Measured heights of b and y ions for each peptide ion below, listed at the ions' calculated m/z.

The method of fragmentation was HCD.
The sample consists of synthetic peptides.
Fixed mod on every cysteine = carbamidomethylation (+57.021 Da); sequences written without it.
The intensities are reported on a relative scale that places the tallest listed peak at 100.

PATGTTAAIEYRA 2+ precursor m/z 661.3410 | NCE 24
169.097	78	b2
270.145	33	b3
327.166	11	b4
409.219	33	y3
428.214	22	b5
529.262	26	b6
538.262	44	y4
577.296	15	y11^2
600.299	19	b7
612.815	15	y12^2
616.817	19	b12^2
651.346	33	y5
671.336	19	b8
722.383	48	y6
784.420	15	b9
793.420	44	y7
894.468	52	y8
913.463	15	b10
995.516	26	y9
1052.537	37	y10
1153.585	100	y11
1224.622	26	y12

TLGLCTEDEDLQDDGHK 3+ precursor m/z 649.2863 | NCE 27
147.113	3	y1
215.139	29	b2
272.160	17	b3
284.172	1	y2
341.193	8	y3
350.156	1	y6^2
385.245	3	b4
406.698	4	y7^2
456.220	5	y4
464.212	2	y8^2
545.275	1	b5
571.247	11	y5
586.247	2	y10^2
650.768	3	y11^2
699.306	12	y6
701.292	14	y12^2
781.307	42	y13^2
812.390	10	y7
837.849	7	y14^2
866.360	100	y15^2
890.392	3	b8
922.902	3	y16^2
927.417	8	y8
1056.459	4	y9
1134.462	4	b10
1171.486	10	y10
1300.529	6	y11
1401.576	7	y12

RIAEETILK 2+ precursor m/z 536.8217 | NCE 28
147.113	85	y1
260.197	82	y2
341.230	2	b3
350.685	11	b6^2
373.281	7	y3
407.227	5	b7^2
463.769	2	b8^2
470.272	9	b4
474.329	13	y4
599.315	22	b5
603.371	5	y5
700.362	53	b6
803.451	2	y7
813.446	100	b7
916.535	3	y8
926.531	63	b8

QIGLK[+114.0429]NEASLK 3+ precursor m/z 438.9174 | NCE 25
147.113	41	y1
242.150	11	b2
260.197	15	y2
327.700	4	b5^2
331.179	3	y6^2
347.229	37	y3
418.266	89	y4
452.248	48	y7^2
508.790	22	y8^2
537.301	38	y9^2
547.309	51	y5
584.820	13	b10^2
593.843	7	y10^2
661.352	100	y6
903.489	10	y7

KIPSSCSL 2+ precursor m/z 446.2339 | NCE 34
132.102	100	y1
219.134	96	y2
242.186	61	b2
339.239	7	b3
379.165	25	y3
426.271	14	b4
466.197	7	y4
513.303	14	b5
553.229	7	y5
650.281	100	y6
673.334	18	b6
760.366	25	b7

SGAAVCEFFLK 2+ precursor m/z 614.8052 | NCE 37
145.061	59	b2
147.113	19	y1
216.098	100	b3
260.197	19	y2
287.135	34	b4
386.203	3	b5
407.265	24	y3
422.207	3	y6^2
554.334	20	y4
683.376	10	y5
843.407	42	y6
942.475	20	y7
1013.512	9	y8
1084.550	2	y9

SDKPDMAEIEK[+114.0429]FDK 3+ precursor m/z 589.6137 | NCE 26
147.113	19	y1
262.140	12	y2
326.177	5	y4^2
337.644	6	b6^2
373.163	7	b7^2
390.698	6	y5^2
409.208	24	y3
437.684	20	b8^2
447.240	37	y6^2
511.761	6	y7^2
543.241	15	b5
547.280	5	y8^2
651.346	41	y4
674.281	36	b6
718.840	37	y11^2
745.319	41	b7
780.389	100	y5
782.887	16	y12^2
810.864	12	b13^2
874.361	89	b8
893.473	54	y6
987.445	9	b9
1022.515	25	y7

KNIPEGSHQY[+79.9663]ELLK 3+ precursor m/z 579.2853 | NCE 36
147.113	79	y1
243.145	10	b2
260.197	25	y2
356.229	22	b3
373.281	7	y3
505.739	16	y7^2
577.766	18	y9^2
617.766	15	b10^2
682.288	29	b11^2
690.813	100	y11^2
738.830	4	b12^2
745.353	19	y5
747.355	7	y12^2
873.412	19	y6
1010.471	7	y7
1154.524	7	y9
1234.525	16	b10
1380.620	15	y11

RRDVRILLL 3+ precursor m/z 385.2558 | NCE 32
132.102	84	y1
157.108	16	b2^2
214.622	84	b3^2
245.186	21	y2
264.156	2	b4^2
313.210	12	b2
342.207	67	b5^2
398.749	42	b6^2
428.236	12	b3
455.291	100	b7^2
511.833	28	b8^2
527.305	5	b4
627.455	2	y5
726.524	33	y6
841.551	5	y7